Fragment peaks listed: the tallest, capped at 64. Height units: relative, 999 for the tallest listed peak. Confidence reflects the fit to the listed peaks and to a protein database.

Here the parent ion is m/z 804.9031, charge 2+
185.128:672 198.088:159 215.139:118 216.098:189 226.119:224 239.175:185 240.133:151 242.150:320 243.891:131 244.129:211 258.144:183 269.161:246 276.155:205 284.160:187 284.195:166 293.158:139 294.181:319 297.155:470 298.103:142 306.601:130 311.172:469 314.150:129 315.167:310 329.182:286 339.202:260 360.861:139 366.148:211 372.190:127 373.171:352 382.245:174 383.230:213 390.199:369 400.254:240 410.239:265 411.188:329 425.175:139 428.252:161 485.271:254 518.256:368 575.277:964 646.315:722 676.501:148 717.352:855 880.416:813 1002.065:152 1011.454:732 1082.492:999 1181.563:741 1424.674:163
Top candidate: LAGSVVAMYAAGGANEK [99%]
Mods: none
Elemental formula: C69H113N19O23S
Monoisotopic mass: 1607.7977 Da
Precursor error: -3.8 ppm
Bond coverage: 13 of 16
Protein match: DUF2723 domain-containing protein (CT2009, Q8KAY9)
Position in protein: 807-823
Organism: Chlorobaculum tepidum
Observed mass: 1607.792 Da
Fragment annotation:
185.128  b2+
198.088  int(AGS-H2O)
216.098  int(AGS)
226.119  int(GSV-H2O)
242.150  b3+
244.129  int(GSV)
258.144  y2-H2O+
276.155  y2+
311.172  b4-H2O+
315.167  int(AGSV)
329.182  b4+
366.148  int(AMY)
372.190  y3-H2O+
373.171  y3-NH3+
390.199  y3+
400.254  a5+
410.239  b5-H2O+
428.252  b5+
518.256  y5+
575.277  y6+
646.315  y7+
717.352  y8+
880.416  y9+
1011.454  y10+
1082.492  y11+
1181.563  y12+
1424.674  y15+

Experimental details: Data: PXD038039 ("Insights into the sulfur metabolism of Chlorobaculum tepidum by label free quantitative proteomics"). The specimen is from Chlorobaculum tepidum TLS. Recorded for this sample: material: whole cell lysate; time: 20 hours post incubation. Proteins were subjected to digestion with trypsin. How were the ions fragmented? By HCD.